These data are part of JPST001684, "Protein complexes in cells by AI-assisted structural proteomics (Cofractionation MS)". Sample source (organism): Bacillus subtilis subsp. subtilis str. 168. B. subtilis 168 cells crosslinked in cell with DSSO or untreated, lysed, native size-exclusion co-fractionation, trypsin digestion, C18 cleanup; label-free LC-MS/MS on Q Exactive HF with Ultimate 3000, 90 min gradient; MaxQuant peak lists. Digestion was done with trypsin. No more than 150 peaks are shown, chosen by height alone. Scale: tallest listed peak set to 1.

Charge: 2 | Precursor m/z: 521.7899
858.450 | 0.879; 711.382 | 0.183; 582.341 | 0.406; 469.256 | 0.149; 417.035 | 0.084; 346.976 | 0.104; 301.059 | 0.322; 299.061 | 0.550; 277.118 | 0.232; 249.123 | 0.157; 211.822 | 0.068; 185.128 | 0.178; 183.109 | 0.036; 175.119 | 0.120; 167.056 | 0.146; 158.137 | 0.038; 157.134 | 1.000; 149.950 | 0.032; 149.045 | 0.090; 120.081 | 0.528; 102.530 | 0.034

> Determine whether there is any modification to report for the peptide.
No modification to report.

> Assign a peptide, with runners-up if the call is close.
AIFELFFR [0.99]

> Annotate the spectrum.
immonium F 120.08 | a2 157.13 | a2 iso1 158.14 | y1 175.12 | b2 185.13 | int(FE-28) 249.12 | int(FE) 277.12 | y3 469.26 | y4 582.34 | y5 711.38 | y6 858.45

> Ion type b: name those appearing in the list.
b2.

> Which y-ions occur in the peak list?
y1, y3, y4, y5 and y6.

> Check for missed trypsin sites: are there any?
No missed cleavages.

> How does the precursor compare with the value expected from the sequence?
m/z (calc) = 521.7897; error = +0.5 ppm.